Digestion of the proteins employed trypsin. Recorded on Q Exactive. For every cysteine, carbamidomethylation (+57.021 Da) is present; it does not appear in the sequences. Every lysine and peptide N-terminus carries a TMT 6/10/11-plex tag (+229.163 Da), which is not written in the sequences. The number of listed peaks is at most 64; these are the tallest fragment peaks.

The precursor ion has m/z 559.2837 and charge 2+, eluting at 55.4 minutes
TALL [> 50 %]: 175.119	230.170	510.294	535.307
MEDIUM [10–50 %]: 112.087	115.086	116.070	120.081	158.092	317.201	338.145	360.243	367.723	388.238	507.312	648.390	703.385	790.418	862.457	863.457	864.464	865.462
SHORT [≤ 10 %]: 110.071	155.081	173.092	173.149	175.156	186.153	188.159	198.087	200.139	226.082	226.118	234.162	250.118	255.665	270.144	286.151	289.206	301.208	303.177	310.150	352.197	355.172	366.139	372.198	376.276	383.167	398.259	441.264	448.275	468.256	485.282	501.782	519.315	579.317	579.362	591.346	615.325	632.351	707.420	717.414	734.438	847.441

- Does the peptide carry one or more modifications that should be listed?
  Yes, the following: phosphorylation on S5.

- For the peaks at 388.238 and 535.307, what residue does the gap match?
  With a residue mass of 147.068, phenylalanine (F) matches the gap of 147.069.

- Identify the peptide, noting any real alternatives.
  SAFLS(+79.97)QR (0.99)

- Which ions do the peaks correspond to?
  510.29: precursor-98^2, 535.31: b3, 230.17: whole tag, 175.12: y1, 388.24: b2, 120.08: imm(F), 507.31: a3, 317.20: b1, 158.09: y1-17, 112.09: imm(R-17), 360.24: a2, 648.39: b4, 703.39: y6-98, 289.21: a1, 632.35: y5-98, 303.18: y2, 717.41: b5-98, 485.28: y4-98, 352.20: y6-98^2, 372.20: y3-98, 286.15: y2-17

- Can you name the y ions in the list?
  y1 and y2.

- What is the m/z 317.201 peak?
  mz=317.201; ion=b1; description=the first residue (S), charge 1+